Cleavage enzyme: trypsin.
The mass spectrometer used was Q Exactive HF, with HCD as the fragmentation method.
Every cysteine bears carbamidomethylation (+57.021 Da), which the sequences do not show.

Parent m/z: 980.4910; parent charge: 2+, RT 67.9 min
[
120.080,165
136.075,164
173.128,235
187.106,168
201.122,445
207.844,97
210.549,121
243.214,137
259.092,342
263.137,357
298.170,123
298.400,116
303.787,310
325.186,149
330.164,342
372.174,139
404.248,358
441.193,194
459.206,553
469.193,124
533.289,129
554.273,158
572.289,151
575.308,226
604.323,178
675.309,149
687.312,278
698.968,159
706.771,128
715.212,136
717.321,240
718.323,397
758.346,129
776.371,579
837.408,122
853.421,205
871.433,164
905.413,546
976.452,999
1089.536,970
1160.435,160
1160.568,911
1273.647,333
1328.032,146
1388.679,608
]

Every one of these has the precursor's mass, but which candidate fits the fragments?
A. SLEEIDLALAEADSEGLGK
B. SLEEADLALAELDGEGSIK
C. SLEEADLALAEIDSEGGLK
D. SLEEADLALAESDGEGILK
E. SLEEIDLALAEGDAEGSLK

Answer: E
b and y ions matched in the spectrum: 13 for A, 6 for B, 4 for C, 4 for D and 16 for E.

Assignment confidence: 0.99
Matched peaks: 173.128 [a2], 201.122 [b2], 259.092 [internal EE], 330.164 [b3], 372.174 [internal LEE], 404.248 [y4], 441.193 [b4-18], 459.206 [b4], 533.289 [y5], 554.273 [b5-18], 572.289 [b5], 604.323 [y6], 687.312 [b6], 776.371 [y8], 853.421 [b8-18], 871.433 [b8], 905.413 [y9], 976.452 [y10], 1089.536 [y11], 1160.568 [y12], 1273.647 [y13], 1388.679 [y14]